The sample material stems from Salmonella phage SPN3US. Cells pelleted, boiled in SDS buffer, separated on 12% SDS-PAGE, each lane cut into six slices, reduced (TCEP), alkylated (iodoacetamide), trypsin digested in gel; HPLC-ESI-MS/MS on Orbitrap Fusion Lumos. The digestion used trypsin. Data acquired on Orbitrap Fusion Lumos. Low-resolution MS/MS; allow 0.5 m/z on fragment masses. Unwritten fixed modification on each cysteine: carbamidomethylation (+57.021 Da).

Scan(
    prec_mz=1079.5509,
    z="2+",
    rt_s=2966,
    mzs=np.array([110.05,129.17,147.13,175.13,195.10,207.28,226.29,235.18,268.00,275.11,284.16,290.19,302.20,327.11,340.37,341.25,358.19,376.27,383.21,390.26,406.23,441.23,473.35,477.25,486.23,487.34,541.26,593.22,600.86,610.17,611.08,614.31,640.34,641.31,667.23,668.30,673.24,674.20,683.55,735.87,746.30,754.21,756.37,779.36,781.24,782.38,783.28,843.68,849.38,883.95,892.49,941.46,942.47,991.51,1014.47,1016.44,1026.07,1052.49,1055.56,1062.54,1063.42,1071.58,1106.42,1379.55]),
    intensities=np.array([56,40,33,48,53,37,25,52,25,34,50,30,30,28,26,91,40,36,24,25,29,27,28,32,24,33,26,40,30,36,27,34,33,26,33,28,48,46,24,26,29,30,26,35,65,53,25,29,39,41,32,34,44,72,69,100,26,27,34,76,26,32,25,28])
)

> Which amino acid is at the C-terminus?
Lysine, K.

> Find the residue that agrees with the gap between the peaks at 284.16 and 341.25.
With a residue mass of 57.02, glycine (G) matches the gap of 57.09.

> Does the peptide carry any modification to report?
Modifications to report: none.

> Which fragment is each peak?
284.16 is y2; 341.25 is y3; 541.26 is y5; 640.34 is y6; 941.46 is y9; 843.68 is y16++; 175.13 is b2; 376.27 is b4; 473.35 is b5; 610.17 is b6; 667.23 is b7; 781.24 is b8; 991.51 is b10; 129.17 is y1-H2O; 358.19 is b4-H2O; 593.22 is b6-NH3; 147.13 is y1 or a2; 110.05 is imm. H

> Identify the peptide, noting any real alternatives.
SSSNPHGNPLIIGEDVTVGHK
Match confidence: near certain

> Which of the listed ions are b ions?
b2, b4, b5, b6, b7, b8 and b10.